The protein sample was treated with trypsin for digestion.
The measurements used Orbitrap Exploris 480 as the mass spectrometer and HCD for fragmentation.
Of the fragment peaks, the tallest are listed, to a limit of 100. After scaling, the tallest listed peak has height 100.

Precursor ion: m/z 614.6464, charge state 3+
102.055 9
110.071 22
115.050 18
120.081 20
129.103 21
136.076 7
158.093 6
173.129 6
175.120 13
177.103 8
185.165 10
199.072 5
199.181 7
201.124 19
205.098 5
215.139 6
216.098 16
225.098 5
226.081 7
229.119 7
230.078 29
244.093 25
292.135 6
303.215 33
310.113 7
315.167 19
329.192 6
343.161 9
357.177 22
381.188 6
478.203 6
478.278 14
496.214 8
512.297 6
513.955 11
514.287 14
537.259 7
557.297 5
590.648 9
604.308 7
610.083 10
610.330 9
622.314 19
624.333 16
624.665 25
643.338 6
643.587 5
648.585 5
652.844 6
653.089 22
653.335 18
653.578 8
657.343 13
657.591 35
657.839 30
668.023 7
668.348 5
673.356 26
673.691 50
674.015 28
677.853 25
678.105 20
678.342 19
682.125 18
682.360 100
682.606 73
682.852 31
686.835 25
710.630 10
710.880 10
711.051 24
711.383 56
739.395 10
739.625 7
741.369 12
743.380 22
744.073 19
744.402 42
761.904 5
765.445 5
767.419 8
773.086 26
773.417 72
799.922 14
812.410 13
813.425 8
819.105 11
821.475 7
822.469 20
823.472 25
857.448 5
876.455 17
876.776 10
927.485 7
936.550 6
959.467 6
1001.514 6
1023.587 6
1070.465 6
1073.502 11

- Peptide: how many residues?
  16 residues in total.

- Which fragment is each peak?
  303.215: y2+ | 686.835: y12++ | 244.093: b2+ | 110.071: immonium H | 357.177: b3+ | 743.380: y13++ | 120.081: immonium F | 622.314: y11++ | 216.098: a2+ | 799.922: y14++ | 812.410: y7+ | 175.120: y1+ | 741.369: y6+ | 1073.502: y9+ | 102.055: immonium E | 537.259: y9++ | 604.308: y5+ | 226.081: b2-H2O+ | 959.467: y8+ | 158.093: y1-NH3+

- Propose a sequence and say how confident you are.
    NELIEGINFAHDADKR	confident

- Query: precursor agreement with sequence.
  m/z calculated: 614.6429. Resulting error: +5.7 ppm.

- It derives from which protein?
  Peptidase U32 (MMP0659, Q6LZG9, Methanococcus maripaludis), residues 44 to 59.